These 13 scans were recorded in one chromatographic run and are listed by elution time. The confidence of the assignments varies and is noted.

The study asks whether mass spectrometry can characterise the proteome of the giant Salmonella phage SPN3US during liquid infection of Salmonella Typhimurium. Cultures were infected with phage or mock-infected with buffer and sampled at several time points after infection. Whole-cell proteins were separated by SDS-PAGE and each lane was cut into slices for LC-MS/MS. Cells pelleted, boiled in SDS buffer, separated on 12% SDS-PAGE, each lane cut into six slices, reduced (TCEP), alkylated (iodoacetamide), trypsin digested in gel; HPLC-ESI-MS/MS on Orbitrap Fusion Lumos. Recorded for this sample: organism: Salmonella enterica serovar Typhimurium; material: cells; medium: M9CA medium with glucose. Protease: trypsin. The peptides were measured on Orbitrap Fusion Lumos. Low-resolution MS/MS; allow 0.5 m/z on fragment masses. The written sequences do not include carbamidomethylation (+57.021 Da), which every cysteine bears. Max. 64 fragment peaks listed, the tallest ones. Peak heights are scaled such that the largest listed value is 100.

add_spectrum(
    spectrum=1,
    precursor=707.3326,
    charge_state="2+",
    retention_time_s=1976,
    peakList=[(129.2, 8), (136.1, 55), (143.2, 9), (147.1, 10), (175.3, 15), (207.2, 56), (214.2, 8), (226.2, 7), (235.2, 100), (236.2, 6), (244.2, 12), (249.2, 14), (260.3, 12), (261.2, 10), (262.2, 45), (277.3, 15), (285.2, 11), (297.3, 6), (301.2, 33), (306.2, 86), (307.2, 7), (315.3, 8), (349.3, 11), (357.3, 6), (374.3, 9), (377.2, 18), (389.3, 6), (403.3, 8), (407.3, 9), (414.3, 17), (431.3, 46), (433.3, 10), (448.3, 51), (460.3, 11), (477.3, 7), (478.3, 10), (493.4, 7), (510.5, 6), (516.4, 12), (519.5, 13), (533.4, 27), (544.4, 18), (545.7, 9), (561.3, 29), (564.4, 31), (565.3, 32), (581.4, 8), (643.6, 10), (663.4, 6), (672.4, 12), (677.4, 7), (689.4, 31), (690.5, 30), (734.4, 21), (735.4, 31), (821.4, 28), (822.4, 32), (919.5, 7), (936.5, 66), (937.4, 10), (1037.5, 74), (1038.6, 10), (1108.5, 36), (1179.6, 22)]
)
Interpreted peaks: 175.3 (y1+) | 207.2 (a2+) | 235.2 (b2+) | 244.2 (y2-H2O+) | 262.2 (y2+) | 306.2 (b3+) | 349.3 (a4+) | 377.2 (b4+) | 460.3 (b5-H2O+ or y4-NH3+) | 477.3 (y4+) | 478.3 (b5+) | 510.5 (y10-H2O++) | 519.5 (y10++) | 564.4 (y5+) | 565.3 (a6+) | 581.4 (y12-H2O++) | 663.4 (b7-NH3+) | 677.4 (y6+) | 734.4 (y7+) | 821.4 (y8+) | 936.5 (y9+) | 1037.5 (y10+) | 1108.5 (y11+) | 1179.6 (y12+)
Top candidate: YAAATN[Deamidated]SGISTNSR
Est. probability: 70%
Other contenders: YAAATNSGISTN[Deamidated]SR (20%)
The fragments leave the site open.

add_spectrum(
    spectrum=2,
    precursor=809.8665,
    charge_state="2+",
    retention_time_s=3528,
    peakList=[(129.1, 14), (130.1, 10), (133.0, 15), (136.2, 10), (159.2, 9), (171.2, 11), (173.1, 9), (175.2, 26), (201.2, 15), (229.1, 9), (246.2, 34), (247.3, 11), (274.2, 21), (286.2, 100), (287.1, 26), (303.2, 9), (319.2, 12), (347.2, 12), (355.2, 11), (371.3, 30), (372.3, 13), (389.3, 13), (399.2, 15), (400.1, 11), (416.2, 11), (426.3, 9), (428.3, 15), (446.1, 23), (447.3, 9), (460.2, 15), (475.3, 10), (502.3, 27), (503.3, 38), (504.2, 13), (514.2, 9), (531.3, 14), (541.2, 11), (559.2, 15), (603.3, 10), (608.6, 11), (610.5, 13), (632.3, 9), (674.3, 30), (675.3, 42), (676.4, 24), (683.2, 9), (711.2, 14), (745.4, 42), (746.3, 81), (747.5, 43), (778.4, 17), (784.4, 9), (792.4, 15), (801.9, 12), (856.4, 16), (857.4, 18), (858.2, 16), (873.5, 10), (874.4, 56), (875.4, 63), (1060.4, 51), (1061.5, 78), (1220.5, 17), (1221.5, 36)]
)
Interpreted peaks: 159.2 (imm W) | 171.2 (b2+) | 175.2 (y1+) | 229.1 (y2-NH3+) | 246.2 (y2+) | 286.2 (b3+) | 371.3 (a4+) | 399.2 (b4+) | 503.3 (y4+) | 504.2 (y4+ iso1) | 531.3 (a5+) | 541.2 (b5-H2O+) | 559.2 (b5+) | 675.3 (y6+) | 676.4 (y6+ iso1) | 745.4 (b6+) | 746.3 (y7+) | 747.5 (y7+ iso1) | 856.4 (y8-H2O+ or b7-NH3+) | 857.4 (y8-NH3+) | 873.5 (b7+) | 874.4 (y8+) | 1060.4 (y9+) | 1220.5 (y10+)
Top candidate: IGDLCWQAGDQQ[Deamidated]AR
Est. probability: 55%
Other contenders: IGDLCWQAGDQ[Deamidated]QAR (40%)
The fragments leave the site open.

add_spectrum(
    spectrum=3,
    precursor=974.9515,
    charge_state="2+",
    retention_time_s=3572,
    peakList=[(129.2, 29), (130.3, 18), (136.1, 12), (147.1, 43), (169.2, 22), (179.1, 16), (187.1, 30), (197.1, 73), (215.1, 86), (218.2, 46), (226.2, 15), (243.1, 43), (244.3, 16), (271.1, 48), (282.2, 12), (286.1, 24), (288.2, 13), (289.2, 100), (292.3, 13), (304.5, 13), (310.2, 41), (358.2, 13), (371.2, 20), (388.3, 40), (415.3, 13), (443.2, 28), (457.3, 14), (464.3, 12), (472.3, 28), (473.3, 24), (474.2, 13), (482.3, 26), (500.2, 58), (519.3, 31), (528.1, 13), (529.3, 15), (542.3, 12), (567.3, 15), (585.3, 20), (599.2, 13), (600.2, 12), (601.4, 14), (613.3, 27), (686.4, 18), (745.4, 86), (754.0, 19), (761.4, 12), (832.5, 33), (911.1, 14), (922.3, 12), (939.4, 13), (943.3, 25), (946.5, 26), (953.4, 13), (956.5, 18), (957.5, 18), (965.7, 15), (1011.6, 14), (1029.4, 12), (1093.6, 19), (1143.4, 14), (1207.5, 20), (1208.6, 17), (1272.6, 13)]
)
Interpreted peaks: 129.2 (y1-H2O+) | 147.1 (y1+) | 187.1 (a2+) | 197.1 (b2-H2O+) | 215.1 (b2+) | 218.2 (y2+) | 271.1 (y3-H2O+) | 289.2 (y3+) | 310.2 (b3-H2O+) | 371.2 (y4-NH3+) | 388.3 (y4+) | 415.3 (a4+) | 443.2 (b4+) | 472.3 (a5+) | 482.3 (b5-H2O+) | 500.2 (b5+) | 519.3 (y5+) | 585.3 (a6+) | 613.3 (b6+) | 745.4 (y7+) | 754.0 (y14++) | 832.5 (y8+) | 946.5 (y9+) | 1093.6 (y10+) | 1207.5 (y11+) | 1208.6 (y11+ iso1)
Top candidate: [Acetyl]-ATIDGLENM[Oxidation]NSPEMVAAK
Est. probability: 85%
Monoisotopic mass: 1947.8918 Da; Mass error: -1.7 ppm; Intensity explained: 63%; Bond coverage: 14 of 17; Order not shown by the fragments: A1-T2, I3-D4, P12-E13

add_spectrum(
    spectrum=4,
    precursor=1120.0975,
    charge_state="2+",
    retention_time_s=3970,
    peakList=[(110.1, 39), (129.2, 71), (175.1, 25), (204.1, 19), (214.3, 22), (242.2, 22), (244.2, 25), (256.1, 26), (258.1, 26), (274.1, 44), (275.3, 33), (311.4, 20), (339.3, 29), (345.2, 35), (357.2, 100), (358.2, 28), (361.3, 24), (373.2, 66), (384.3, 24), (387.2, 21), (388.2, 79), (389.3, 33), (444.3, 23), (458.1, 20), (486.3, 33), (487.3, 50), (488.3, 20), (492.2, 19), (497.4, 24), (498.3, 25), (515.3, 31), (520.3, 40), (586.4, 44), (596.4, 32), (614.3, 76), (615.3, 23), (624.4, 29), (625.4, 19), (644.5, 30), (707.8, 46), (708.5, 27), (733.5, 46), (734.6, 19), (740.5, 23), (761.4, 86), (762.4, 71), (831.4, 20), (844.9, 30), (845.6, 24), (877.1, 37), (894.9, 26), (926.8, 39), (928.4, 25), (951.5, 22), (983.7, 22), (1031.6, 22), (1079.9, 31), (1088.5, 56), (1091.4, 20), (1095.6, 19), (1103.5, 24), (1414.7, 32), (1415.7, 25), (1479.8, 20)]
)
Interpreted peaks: 110.1 (imm H) | 129.2 (y1-H2O+) | 204.1 (y2+) | 214.3 (a2+) | 242.2 (b2+) | 258.1 (y3-NH3+) | 339.3 (b3-H2O+) | 357.2 (b3+) | 358.2 (b3+ iso1) | 388.2 (y4+) | 444.3 (b4+) | 487.3 (y5+) | 488.3 (y5+ iso1) | 497.4 (b5-H2O+) | 498.3 (b5-NH3+) | 515.3 (b5+) | 586.4 (a6+) | 614.3 (b6+) | 615.3 (b6+ iso1) | 624.4 (y6+) | 733.5 (a7+) | 761.4 (b7+) | 877.1 (b17++) | 928.4 (b9-NH3+) | 1095.6 (y11+)
Top candidate: KLN[Deamidated]SAVFPSAQGGPLM[Oxidation]HVIAGK
Est. probability: 98%
Monoisotopic mass: 2238.1831 Da; Mass error: -1.2 ppm; Intensity explained: 46%; Bond coverage: 11 of 21; Order not shown by the fragments: K1-L2, P8-Q11, G12-M16, I19-A20, G21-K22

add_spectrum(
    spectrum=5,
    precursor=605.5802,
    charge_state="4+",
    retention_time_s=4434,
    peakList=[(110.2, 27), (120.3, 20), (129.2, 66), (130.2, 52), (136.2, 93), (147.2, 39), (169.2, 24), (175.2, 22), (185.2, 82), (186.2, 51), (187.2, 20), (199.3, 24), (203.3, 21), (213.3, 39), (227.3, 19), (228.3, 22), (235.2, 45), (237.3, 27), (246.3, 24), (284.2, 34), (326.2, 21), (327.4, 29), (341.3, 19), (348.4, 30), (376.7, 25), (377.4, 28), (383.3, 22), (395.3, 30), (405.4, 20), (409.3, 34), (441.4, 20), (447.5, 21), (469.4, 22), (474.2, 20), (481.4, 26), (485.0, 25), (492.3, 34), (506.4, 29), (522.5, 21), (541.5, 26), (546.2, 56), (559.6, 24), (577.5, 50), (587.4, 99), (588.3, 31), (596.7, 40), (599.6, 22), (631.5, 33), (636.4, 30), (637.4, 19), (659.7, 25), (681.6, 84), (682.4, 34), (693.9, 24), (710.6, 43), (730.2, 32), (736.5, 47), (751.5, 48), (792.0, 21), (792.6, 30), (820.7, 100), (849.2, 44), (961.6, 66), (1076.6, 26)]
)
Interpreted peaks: none
Top candidate: no confident match

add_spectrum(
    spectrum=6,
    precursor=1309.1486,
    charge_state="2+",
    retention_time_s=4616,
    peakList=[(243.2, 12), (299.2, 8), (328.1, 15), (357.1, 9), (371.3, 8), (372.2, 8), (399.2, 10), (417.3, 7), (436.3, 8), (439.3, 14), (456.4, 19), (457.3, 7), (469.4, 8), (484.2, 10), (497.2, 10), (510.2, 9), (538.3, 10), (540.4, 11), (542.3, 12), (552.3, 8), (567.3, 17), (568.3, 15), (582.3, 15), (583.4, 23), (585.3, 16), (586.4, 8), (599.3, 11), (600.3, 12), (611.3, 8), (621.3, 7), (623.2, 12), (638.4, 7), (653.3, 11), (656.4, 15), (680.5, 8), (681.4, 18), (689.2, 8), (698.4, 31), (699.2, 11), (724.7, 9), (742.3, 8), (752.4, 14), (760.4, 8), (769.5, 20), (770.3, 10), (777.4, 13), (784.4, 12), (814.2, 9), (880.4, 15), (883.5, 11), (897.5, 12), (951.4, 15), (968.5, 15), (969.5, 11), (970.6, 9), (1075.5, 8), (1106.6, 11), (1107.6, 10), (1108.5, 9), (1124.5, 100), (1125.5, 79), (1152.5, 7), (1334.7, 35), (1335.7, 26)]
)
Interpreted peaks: 243.2 (b2+) | 371.3 (b3+) | 436.3 (y3+) | 582.3 (b5-NH3+) | 583.4 (y4+) | 599.3 (b5+) | 680.5 (b6-H2O+) | 681.4 (b6-NH3+) | 698.4 (b6+) | 699.2 (b6+ iso1) | 724.7 (y13++) | 752.4 (b7-NH3+ or y6-NH3+) | 769.5 (y6+ or b7+) | 883.5 (y7+) | 897.5 (b8+) | 968.5 (b9+) | 969.5 (b9+ iso1) | 1124.5 (y10+ or y21++) | 1152.5 (b11-H2O+) | 1334.7 (y12+) | 1335.7 (y12+ iso1)
Top candidate: IEQNNVAQATTIPIPGSNGEFAW[Dioxidation]K
Est. probability: 85%
Monoisotopic mass: 2616.2820 Da; Mass error: +0.2 ppm; Intensity explained: 43%; Bond coverage: 11 of 23; Order not shown by the fragments: I1-E2, A7-Q8, P13-S17, N18-E20, A22-K24

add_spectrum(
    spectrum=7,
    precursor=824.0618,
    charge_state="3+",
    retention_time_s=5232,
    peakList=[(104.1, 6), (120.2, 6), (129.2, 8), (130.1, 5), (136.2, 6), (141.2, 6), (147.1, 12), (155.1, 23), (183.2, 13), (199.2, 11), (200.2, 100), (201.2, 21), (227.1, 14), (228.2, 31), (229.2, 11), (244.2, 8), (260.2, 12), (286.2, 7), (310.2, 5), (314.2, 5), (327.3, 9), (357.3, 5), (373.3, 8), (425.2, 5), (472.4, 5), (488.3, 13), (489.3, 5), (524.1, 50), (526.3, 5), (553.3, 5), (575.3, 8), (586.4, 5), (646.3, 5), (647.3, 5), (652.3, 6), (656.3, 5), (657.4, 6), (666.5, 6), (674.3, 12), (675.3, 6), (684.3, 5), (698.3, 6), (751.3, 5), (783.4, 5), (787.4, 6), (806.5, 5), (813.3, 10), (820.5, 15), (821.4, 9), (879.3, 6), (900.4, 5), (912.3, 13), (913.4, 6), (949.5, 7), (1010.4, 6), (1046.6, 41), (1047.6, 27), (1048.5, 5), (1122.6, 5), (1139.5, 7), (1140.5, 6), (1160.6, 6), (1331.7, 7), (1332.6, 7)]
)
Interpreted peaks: 104.1 (imm M) | 120.2 (imm F) | 129.2 (y1-H2O+) | 147.1 (y1+) | 200.2 (a2+) | 228.2 (b2+) | 260.2 (y2+) | 310.2 (b3-NH3+) | 327.3 (b3+) | 373.3 (y3+) | 425.2 (b4-NH3+) | 472.4 (y4+) | 524.1 (y9++) | 586.4 (y5+) | 666.5 (y12++) | 751.3 (b7+) | 787.4 (y14-H2O++) | 820.5 (y7+) | 821.4 (y7+ iso1) | 879.3 (b8+) | 949.5 (y8+) | 1010.4 (b9+) | 1046.6 (y9+) | 1047.6 (y9+ iso1) | 1139.5 (b10+) | 1140.5 (b10+ iso1) | 1331.7 (y12+) | 1332.6 (y12+ iso1)
Top candidate: NIVDGN[Deamidated]HQMEPGMPESFNVLLK
Est. probability: 80%
Other contenders: NIVDGNHQ[Deamidated]MEPGMPESFNVLLK (10%)
The fragments leave the site open.

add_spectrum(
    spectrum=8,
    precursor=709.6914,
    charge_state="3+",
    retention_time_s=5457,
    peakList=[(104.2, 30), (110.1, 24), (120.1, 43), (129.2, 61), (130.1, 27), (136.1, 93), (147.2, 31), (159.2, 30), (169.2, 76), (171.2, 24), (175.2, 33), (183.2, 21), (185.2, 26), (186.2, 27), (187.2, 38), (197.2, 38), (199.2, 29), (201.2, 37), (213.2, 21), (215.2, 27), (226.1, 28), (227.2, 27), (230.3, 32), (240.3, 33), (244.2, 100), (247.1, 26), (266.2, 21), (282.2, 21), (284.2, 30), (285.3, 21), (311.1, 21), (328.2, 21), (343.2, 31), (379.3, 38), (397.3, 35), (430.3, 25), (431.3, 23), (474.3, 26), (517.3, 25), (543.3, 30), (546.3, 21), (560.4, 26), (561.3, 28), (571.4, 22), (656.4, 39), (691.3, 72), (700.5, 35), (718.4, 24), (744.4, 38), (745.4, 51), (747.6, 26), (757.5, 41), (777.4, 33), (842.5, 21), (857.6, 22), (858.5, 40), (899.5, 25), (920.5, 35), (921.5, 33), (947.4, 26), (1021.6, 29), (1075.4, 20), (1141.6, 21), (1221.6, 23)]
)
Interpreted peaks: 104.2 (imm M) | 129.2 (b2+ or y1-H2O+) | 136.1 (imm Y) | 147.2 (y1+) | 226.1 (y2-H2O+) | 244.2 (y2+) | 343.2 (y3+) | 379.3 (y7++) | 430.3 (y4+) | 474.3 (b10++) | 543.3 (y5+) | 656.4 (y6+) | 757.5 (y7+) | 777.4 (b8+) | 920.5 (y8+) | 947.4 (b10+) | 1075.4 (b12+)
Top candidate: AGQGNYDALGAGMYTLLSVPK via the M+1 peak
Est. probability: 99%
Monoisotopic mass: 2125.0514 Da; Intensity explained: 33%; Bond coverage: 11 of 20; Order not shown by the fragments: A1-A8, L9-G10, A11-G12

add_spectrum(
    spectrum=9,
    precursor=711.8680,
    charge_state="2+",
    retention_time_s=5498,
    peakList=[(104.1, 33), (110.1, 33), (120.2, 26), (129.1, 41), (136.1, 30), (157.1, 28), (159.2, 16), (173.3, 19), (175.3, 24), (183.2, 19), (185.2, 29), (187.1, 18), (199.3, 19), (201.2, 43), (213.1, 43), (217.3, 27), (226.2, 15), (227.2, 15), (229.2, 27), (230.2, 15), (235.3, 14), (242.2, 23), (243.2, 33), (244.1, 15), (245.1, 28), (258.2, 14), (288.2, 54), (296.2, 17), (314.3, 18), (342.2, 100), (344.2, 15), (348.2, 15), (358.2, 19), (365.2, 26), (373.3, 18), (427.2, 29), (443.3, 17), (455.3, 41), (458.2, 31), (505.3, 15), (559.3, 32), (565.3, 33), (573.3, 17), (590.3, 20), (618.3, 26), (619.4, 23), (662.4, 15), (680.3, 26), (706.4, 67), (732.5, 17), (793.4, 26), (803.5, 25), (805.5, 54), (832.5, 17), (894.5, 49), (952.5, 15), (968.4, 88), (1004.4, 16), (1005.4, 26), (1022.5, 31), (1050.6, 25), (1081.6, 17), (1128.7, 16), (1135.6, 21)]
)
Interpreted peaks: 104.1 (imm M) | 129.1 (a2+) | 157.1 (b2+) | 288.2 (b3+) | 348.2 (y2-NH3+) | 365.2 (y2+) | 373.3 (a4+) | 565.3 (y4+) | 680.3 (y5+) | 793.4 (y6+) | 894.5 (y7+) | 1022.5 (y8+) | 1135.6 (y9+)
Top candidate: GVMLQTLDSLW[Dioxidation]K
Est. probability: 90%
Monoisotopic mass: 1421.7225 Da; Mass error: -0.7 ppm; Intensity explained: 23%; Bond coverage: 8 of 11; Order not shown by the fragments: G1-V2, S9-L10, W11-K12

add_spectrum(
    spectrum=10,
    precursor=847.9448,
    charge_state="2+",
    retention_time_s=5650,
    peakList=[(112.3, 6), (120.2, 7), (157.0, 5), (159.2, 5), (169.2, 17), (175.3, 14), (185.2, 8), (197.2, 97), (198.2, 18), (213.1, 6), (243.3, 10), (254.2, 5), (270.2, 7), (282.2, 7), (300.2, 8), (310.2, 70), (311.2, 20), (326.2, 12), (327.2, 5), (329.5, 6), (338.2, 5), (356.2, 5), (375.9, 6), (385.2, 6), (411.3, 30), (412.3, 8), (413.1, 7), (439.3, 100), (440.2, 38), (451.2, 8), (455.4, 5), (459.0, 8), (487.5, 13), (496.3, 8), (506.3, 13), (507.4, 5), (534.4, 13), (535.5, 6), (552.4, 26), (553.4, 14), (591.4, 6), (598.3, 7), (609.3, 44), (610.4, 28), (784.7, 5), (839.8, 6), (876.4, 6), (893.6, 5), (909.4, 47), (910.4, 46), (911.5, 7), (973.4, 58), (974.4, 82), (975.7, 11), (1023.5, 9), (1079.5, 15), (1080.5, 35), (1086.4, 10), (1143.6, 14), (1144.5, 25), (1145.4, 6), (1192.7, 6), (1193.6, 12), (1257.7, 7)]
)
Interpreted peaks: 169.2 (a2+) | 175.3 (y1+) | 197.2 (b2+) | 282.2 (a3+) | 310.2 (b3+) | 338.2 (y2+) | 411.3 (a4+) | 439.3 (b4+) | 440.2 (b4+ iso1) | 451.2 (y3+) | 487.5 (y7++) | 534.4 (b5-H2O+) | 535.5 (b5-H2O+ iso1) | 552.4 (b5+) | 591.4 (b6-H2O+) | 598.3 (y4+) | 609.3 (b6+) | 876.4 (y6+) | 973.4 (y7+) | 1079.5 (b10-H2O+) | 1086.4 (y8+) | 1143.6 (y9+)
Top candidate: [Delta:H(2)C(2)]-IGLELGLPYDM[Oxidation]LYR
Est. probability: 90%
Monoisotopic mass: 1693.8749 Da; Mass error: +0.1 ppm; Intensity explained: 52%; Bond coverage: 11 of 13; Order not shown by the fragments: I1-G2, Y9-D10

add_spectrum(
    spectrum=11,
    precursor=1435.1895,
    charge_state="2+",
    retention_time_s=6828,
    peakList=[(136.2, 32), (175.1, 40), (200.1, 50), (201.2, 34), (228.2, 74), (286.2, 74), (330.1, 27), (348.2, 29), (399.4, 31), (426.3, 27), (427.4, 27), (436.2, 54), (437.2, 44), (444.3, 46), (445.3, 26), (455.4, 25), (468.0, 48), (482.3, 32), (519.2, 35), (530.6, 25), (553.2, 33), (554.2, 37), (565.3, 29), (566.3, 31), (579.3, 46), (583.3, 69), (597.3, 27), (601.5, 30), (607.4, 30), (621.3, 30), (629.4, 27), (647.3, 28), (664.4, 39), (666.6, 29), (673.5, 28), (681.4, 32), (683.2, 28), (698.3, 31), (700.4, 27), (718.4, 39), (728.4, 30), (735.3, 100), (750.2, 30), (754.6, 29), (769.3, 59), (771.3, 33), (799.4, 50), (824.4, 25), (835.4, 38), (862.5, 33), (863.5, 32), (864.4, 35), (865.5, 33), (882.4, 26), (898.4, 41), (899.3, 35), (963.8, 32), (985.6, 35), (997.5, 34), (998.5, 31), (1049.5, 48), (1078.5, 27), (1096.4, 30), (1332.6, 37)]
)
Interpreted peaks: 136.2 (imm Y) | 200.1 (a2+) | 228.2 (b2+) | 348.2 (y2-NH3+) | 426.3 (b4-H2O+) | 427.4 (b4-NH3+) | 436.2 (y3+) | 444.3 (b4+) | 565.3 (y4-H2O+) | 583.3 (y4+) | 607.4 (b5+) | 647.3 (b6-NH3+) | 664.4 (b6+) | 698.3 (y5+) | 718.4 (b7-NH3+) | 735.3 (b7+) | 799.4 (y6+) | 864.4 (b8-H2O+) | 882.4 (b8+) | 1049.5 (y8+) | 1078.5 (b10-H2O+) | 1096.4 (b10+) | 1332.6 (y11+)
Top candidate: NLTDYGAFVDLGGVDGLLHITDM[Oxidation]AW[Dioxidation]K
Est. probability: 90%
Monoisotopic mass: 2868.3640 Da; Mass error: +0.2 ppm; Intensity explained: 41%; Bond coverage: 13 of 25; Order not shown by the fragments: N1-L2, T3-D4, V9-D10, L11-D15, G16-L18, H19-I20, A24-K26

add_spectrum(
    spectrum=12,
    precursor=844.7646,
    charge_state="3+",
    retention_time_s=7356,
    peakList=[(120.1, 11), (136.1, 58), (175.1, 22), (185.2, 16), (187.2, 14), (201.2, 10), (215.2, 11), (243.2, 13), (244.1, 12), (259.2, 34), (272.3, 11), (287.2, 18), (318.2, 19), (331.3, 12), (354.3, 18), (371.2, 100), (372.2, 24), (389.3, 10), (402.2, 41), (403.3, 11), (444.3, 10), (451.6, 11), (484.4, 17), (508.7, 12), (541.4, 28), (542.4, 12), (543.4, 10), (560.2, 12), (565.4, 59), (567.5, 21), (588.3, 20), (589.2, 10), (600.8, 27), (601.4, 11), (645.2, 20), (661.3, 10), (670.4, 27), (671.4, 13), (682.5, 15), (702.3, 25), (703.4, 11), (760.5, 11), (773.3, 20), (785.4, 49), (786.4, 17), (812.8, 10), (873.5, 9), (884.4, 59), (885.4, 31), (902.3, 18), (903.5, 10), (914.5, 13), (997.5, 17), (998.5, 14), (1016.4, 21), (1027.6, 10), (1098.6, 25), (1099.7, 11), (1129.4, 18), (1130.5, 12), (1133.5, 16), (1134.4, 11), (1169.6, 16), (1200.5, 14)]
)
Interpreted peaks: 120.1 (imm F) | 136.1 (imm Y) | 175.1 (y1+) | 259.2 (a2+) | 287.2 (b2+) | 371.2 (y3+) | 372.2 (y3+ iso1) | 402.2 (b3+) | 403.3 (b3+ iso1) | 484.4 (y4+) | 541.4 (y5+) | 542.4 (y5+ iso1) | 560.2 (a4+) | 565.4 (b10++) | 588.3 (b4+) | 589.2 (b4+ iso1) | 600.8 (b11++) | 645.2 (b5+) | 670.4 (y6+) | 671.4 (y6+ iso1) | 682.5 (b12++) | 702.3 (b6+ or y13++) | 773.3 (b7+) | 785.4 (y7+) | 786.4 (y7+ iso1) | 884.4 (y8+) | 885.4 (y8+ iso1) | 902.3 (b8+) | 903.5 (b8+ iso1) | 997.5 (y9+) | 998.5 (y9+ iso1) | 1016.4 (b9+) | 1098.6 (y10+) | 1099.7 (y10+ iso1) | 1129.4 (b10+) | 1130.5 (b10+ iso1) | 1169.6 (y11+) | 1200.5 (b11+)
Top candidate: [Delta:H(2)C(2)]-LFDWGGAENLAYATLVDEGIPVR
Est. probability: 85%
Monoisotopic mass: 2531.2696 Da; Mass error: +0.9 ppm; Intensity explained: 75%; Bond coverage: 19 of 22; Order not shown by the fragments: L1-F2, G6-A7, P21-V22

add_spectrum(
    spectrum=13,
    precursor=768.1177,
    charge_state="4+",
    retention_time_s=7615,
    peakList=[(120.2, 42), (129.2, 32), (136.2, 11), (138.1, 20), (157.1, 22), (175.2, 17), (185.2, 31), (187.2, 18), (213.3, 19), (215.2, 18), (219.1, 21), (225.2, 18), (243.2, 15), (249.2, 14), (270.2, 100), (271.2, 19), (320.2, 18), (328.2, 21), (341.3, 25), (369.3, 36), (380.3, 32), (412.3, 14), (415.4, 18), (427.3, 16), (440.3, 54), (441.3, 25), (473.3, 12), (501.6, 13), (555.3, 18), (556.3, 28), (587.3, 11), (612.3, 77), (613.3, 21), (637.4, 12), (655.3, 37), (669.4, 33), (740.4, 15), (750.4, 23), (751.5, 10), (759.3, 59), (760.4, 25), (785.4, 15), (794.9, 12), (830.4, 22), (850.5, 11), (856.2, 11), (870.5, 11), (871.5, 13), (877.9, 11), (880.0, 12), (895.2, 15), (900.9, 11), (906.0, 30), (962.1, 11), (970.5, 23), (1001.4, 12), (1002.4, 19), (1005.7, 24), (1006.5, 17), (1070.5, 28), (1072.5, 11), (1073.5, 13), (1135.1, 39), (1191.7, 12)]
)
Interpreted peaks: 120.2 (imm F) | 129.2 (a2+) | 157.1 (b2+) | 175.2 (y1+) | 185.2 (y3++ or b4++) | 270.2 (b3+) | 341.3 (a4+) | 369.3 (y3+ or b4+) | 380.3 (y7++) | 412.3 (a5+) | 440.3 (y4+ or b5+) | 473.3 (y9++) | 555.3 (y5+) | 587.3 (b6+) | 612.3 (y6+) | 613.3 (y6+ iso1) | 759.3 (y7+) | 760.4 (y7+ iso1) | 785.4 (y15++) | 830.4 (y8+) | 870.5 (y17++) | 906.0 (y18++) | 970.5 (y19++) | 1002.4 (y10+) | 1070.5 (y21++) | 1073.5 (y11+) | 1135.1 (y22++) | 1191.7 (y23++)
Top candidate: GVIVAM[Oxidation]TLEEAEAAVHDMLAGN[Deamidated]AFGDAGHR
Est. probability: 95%
Monoisotopic mass: 3068.4332 Da; Mass error: +2.8 ppm; Intensity explained: 58%; Bond coverage: 18 of 29; Order not shown by the fragments: G1-V2, V4-M6, E10-A11, A14-V15, H16-L19, D26-H29